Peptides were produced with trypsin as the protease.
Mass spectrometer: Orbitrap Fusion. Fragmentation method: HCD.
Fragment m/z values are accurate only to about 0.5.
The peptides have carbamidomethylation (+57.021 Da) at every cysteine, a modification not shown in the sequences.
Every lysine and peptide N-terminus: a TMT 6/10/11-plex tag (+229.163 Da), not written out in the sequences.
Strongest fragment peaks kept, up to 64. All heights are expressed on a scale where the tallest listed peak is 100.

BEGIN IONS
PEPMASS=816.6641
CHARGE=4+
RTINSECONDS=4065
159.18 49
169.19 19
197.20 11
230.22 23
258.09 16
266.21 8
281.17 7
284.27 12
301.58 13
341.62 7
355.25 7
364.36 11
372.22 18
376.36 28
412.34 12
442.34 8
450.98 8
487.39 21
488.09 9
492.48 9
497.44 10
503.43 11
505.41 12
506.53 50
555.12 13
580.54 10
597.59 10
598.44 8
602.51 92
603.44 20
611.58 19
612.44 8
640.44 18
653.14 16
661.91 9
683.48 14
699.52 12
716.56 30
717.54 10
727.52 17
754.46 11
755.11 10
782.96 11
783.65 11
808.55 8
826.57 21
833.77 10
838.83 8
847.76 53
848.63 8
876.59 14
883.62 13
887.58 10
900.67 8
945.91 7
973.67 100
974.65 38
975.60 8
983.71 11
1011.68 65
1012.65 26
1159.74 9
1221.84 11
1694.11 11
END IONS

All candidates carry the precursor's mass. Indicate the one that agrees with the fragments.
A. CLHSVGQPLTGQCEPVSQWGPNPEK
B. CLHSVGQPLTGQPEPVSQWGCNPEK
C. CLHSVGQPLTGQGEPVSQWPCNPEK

C fits best. Ion types: b and y; matched: 19 for A, 21 for B and 28 for C.

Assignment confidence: very strong
Labelled peaks: 973.67 is y6, 602.51 is y3, 1011.68 is b7, 847.76 is b14^2, 506.53 is b7^2, 159.18 is Imm-W, 974.65 is y6 iso1, 716.56 is y4, 376.36 is y1, 1012.65 is b7 iso1, 826.57 is b5, 487.39 is y2-H2O or y6^2, 603.44 is y3 iso1, 611.58 is b9^2, 640.44 is b3, 727.52 is b4, 876.59 is y5, 555.12 is b8^2, 883.62 is b6, 699.52 is y4-NH3 or a4, 505.41 is y2, 782.96 is b13^2, 364.36 is b4^2, 983.71 is a7, 754.46 is b12^2, 1221.84 is b9, 503.43 is b2, 1694.11 is b14, 580.54 is y7^2, 717.54 is y4 iso1, 661.91 is b10^2, 1159.74 is y7, 442.34 is b6^2, 838.83 is b14-H2O^2, 808.55 is b5-H2O, 945.91 is b16^2